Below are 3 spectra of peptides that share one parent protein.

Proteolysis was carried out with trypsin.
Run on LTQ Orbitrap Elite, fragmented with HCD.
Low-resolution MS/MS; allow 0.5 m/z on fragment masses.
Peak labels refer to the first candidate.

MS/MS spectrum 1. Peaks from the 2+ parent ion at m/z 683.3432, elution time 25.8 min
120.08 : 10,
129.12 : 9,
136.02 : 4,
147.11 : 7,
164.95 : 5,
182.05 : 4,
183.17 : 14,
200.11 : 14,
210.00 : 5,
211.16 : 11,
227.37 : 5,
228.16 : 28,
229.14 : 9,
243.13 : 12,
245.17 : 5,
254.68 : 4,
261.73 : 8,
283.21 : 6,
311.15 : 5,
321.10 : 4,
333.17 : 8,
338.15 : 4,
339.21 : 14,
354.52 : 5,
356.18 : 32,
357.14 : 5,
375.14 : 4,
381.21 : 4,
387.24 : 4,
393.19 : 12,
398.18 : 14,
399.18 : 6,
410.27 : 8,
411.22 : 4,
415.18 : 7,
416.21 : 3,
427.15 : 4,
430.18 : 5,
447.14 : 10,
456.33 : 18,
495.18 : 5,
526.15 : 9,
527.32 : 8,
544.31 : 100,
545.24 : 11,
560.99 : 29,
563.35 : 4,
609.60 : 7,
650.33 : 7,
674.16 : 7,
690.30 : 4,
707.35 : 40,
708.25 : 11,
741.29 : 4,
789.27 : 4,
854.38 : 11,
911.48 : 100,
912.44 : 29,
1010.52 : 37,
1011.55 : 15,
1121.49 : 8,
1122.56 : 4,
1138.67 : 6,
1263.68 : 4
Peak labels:
147.11,y1 +K
333.17,y3 +AD
544.31,y5 +PN
707.35,y6 +Y
854.38,y7 +F
911.48,y8 +G
456.33,y8^2
1010.52,y9 +V
1138.67,y10 +Q
228.16,b2 +LN
356.18,b3 +Q
129.12,y1-H2O
245.17,y2-NH3
430.18,y4-NH3
690.30,y6-NH3
1121.49,y10-NH3
560.99,y10-H2O^2
210.00,b2-H2O
211.16,b2-NH3
338.15,b3-H2O
339.21,b3-NH3
495.18,b5-NH3
200.11,a2
447.14,y4 or y8-H2O^2
120.08,imm(F)
136.02,imm(Y)
357.14,b3 isotope
545.24,y5 isotope
708.25,y6 isotope
912.44,y8 isotope
1011.55,y9 isotope
1122.56,y10-NH3 isotope
Matches:
1. LNQVGFYPNADK [99%]

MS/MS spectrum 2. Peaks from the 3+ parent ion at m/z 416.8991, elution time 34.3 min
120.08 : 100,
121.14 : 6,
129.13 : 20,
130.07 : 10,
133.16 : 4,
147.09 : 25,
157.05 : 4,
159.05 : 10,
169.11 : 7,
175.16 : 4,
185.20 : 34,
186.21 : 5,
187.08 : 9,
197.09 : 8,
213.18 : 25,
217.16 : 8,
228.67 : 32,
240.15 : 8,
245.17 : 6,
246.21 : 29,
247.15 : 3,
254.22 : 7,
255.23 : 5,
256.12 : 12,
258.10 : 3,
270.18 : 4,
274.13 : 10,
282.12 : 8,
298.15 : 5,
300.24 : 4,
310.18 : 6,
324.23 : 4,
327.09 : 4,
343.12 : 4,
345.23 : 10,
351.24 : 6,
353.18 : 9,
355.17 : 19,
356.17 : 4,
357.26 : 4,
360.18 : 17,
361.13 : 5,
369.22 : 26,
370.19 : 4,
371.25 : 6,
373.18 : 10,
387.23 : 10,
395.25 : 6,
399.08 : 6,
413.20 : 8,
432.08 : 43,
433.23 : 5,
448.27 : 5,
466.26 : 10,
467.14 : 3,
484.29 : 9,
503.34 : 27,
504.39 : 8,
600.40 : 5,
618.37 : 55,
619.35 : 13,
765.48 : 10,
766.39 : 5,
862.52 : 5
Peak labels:
147.09,y1 +K
246.21,y2 +V
345.23,y3 +V
503.34,y5 +AS
618.37,y6 +D
765.48,y7 +F
862.52,y8 +P
432.08,y8^2
213.18,b2 +VI
300.24,b3 +S
387.23,b4 +S
484.29,b5 +P
129.13,y1-H2O
282.12,b3-H2O
369.22,b4-H2O
185.20,a2
466.26,b5-H2O or y9-H2O^2
120.08,imm(F)
370.19,b4-H2O isotope
504.39,y5 isotope
619.35,y6 isotope
766.39,y7 isotope
Matches:
1. VISSPFDASVVK [99%]

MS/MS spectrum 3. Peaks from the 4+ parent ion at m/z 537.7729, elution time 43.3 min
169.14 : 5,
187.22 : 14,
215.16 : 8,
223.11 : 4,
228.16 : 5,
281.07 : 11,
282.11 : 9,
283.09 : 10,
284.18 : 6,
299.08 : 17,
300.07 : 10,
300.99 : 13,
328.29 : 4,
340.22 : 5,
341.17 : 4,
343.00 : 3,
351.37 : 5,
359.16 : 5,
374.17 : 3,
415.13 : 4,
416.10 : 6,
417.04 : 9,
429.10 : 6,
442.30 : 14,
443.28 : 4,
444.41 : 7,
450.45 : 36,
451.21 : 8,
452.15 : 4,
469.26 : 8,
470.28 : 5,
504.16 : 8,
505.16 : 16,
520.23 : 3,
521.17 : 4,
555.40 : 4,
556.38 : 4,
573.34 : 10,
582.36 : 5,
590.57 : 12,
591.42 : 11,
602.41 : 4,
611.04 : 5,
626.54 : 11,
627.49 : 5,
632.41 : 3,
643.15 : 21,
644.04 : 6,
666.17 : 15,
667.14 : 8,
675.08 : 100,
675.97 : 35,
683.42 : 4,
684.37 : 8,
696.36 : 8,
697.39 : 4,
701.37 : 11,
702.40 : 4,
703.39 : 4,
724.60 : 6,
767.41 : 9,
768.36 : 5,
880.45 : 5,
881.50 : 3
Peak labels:
696.36,y6
767.41,y7 +A
626.54,y12^2
675.08,y13^2 +P
450.45,y13^3
215.16,b2 +TL
328.29,b3 +L
442.30,b4 +N
573.34,b5 +M
701.37,b6 +Q
555.40,b5-H2O
684.37,b6-NH3
187.22,a2
443.28,b4 isotope
697.39,y6 isotope
702.40,b6 isotope
768.36,y7 isotope
Matches:
1. TLLNMQVPAGNELAGM(+15.99)AHHK [98%]

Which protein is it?
Glucanase (Ccel_0732, B8I7V4, Ruminiclostridium cellulolyticum).

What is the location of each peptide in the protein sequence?
LNQVGFYPNADK (218-229), TLLNMQVPAGNELAGMAHHK (439-458), VISSPFDASVVK (653-664).

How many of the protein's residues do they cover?
A total of 44 of 885 residues (5%).